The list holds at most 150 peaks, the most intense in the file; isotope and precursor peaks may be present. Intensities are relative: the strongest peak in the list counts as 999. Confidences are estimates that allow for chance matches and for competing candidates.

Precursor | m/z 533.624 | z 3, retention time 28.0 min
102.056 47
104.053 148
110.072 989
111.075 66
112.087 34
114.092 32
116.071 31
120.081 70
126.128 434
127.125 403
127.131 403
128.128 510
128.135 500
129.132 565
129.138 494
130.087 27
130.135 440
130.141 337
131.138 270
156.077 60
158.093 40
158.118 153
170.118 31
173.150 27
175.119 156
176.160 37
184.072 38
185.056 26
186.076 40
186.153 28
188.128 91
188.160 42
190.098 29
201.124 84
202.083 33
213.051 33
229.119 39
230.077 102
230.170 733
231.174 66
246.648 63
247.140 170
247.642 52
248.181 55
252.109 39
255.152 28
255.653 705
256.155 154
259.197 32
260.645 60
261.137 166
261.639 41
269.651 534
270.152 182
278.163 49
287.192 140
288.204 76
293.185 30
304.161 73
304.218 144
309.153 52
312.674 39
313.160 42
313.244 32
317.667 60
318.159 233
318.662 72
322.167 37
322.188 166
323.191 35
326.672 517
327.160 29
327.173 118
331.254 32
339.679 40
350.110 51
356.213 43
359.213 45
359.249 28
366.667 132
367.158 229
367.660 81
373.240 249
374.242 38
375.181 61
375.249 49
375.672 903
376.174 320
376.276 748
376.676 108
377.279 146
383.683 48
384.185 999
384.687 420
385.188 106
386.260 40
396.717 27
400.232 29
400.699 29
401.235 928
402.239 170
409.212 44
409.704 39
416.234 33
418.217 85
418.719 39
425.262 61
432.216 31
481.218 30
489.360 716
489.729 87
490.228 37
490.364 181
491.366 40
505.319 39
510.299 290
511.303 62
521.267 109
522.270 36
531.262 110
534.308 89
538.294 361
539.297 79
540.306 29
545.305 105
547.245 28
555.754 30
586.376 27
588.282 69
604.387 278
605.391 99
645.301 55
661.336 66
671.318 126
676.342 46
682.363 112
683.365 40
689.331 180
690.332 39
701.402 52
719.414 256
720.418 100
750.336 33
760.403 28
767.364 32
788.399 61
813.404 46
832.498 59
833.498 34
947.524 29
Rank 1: [TMT6plex]-GNHNDLN[Deamidated]DLK[TMT6plex] (0.99)
Modified residues: a TMT 6/10/11-plex tag on the N-terminus, deamidation on N7 and a TMT 6/10/11-plex tag on K10
Monoisotopic mass: 1597.8466 Da
Share of listed intensity explained: 75%
Backbone bonds with an ion: 9 of 9
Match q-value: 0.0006
Protein's organism: Mus musculus
Measured neutral mass: 1597.850 Da
Residues whose order the peaks leave open: none
Peaks accounted for: 110.072 (H immonium) | 111.075 (H immonium M+1) | 126.128 (tag reporter) | 127.125 (tag reporter) | 127.131 (tag reporter) | 128.128 (tag reporter) | 128.135 (tag reporter) | 129.132 (tag reporter) | 129.138 (tag reporter) | 130.135 (tag reporter) | 130.141 (tag reporter) | 131.138 (tag reporter) | 201.124 (internal-DL-CO) | 202.083 (internal-ND-CO) | 229.119 (internal-DL) | 230.077 (internal-ND) | 230.170 (cleaved tag) | 231.174 (cleaved tag M+1) | 252.109 (internal-NH) | 259.197 (a(1)+) | 260.645 (b(3)-H2O++) | 261.137 (b(3)-NH3++) | 261.639 (b(3)-NH3++ M+1) | 269.651 (b(3)++) | 270.152 (b(3)++ M+1) | 287.192 (b(1)+) | 317.667 (b(4)-H2O++) | 318.159 (b(4)-NH3++) | 318.662 (b(4)-NH3++ M+1) | 326.672 (b(4)++) | 327.173 (b(4)++ M+1) | 359.249 (y(1)-NH3+) | 373.240 (a(2)+) | 374.242 (a(2)+ M+1) | 375.181 (b(5)-H2O++) | 375.672 (b(5)-NH3++) | 376.174 (b(5)-NH3++ M+1) | 376.276 (y(1)+) | 376.676 (b(5)-NH3++ M+2) | 377.279 (y(1)+ M+1) | 384.185 (b(5)++) | 384.687 (b(5)++ M+1) | 385.188 (b(5)++ M+2) | 401.235 (b(2)+) | 402.239 (b(2)+ M+1) | 432.216 (b(6)-NH3++) | 489.360 (y(2)+) | 489.729 (b(7)-NH3++) | 490.228 (b(7)-NH3++ M+1) | 490.364 (y(2)+ M+1) | 491.366 (y(2)+ M+2) | 510.299 (a(3)+) | 511.303 (a(3)+ M+1) | 521.267 (b(3)-NH3+) | 522.270 (b(3)-NH3+ M+1) | 538.294 (b(3)+) | 539.297 (b(3)+ M+1) | 547.245 (b(8)-NH3++) | 555.754 (b(8)++) | 586.376 (y(3)-H2O+) | 604.387 (y(3)+) | 605.391 (y(3)+ M+1) | 701.402 (y(4)-H2O+) | 719.414 (y(4)+) | 720.418 (y(4)+ M+1) | 750.336 (b(5)-NH3+) | 767.364 (b(5)+) | 832.498 (y(5)+) | 833.498 (y(5)+ M+1) | 947.524 (y(6)+)

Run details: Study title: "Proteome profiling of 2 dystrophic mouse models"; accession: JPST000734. Species sampled: Mus musculus. Recorded for this sample: strain: C57BL/6 background; material: tibialis anterior muscle; health: mixed: healthy and Duchenne muscular dystrophy models; multiplexed genotypes: wild type, mdx, mdx52 (3 mice each); fraction: IEF fraction 47. Digestion enzyme: trypsin. Spectra from Q Exactive, fragmentation method HCD.